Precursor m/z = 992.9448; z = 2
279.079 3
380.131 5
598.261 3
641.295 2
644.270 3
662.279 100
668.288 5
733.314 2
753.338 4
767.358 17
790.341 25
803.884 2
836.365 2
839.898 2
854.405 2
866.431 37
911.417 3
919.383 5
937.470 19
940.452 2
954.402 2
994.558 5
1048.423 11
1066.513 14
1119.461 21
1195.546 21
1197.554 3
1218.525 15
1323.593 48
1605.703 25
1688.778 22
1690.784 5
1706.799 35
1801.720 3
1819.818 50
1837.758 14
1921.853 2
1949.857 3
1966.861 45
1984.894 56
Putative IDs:
* PPTEDQVVAEEQPNATME: highly likely, 90%
PTMs: none
Calculated monoisotopic mass: 1983.8732 Da
Mass error: +1.0 ppm
Explained intensity: 70%
Cleavages seen: 8 of 17
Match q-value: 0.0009
From protein: Isoform b of Protein unc-87 (unc-87, P37806-2)
Protein positions: 2-19
Organism: Caenorhabditis elegans
What each peak is: 662.279 is y6, 790.341 is y7, 919.383 is y8, 1048.423 is y9, 1119.461 is y10, 1218.525 is y11, 668.288 is b6, 767.358 is b7, 866.431 is b8, 937.470 is b9, 1066.513 is b10, 1195.546 is b11, 1323.593 is b12, 1706.799 is b16, 644.270 is y6-H2O, 1688.778 is b16-H2O, 1819.818 is b17-H2O

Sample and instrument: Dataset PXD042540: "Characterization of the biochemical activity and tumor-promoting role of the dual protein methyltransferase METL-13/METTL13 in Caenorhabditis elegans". This one is from Caenorhabditis elegans. Digested with Glu-C.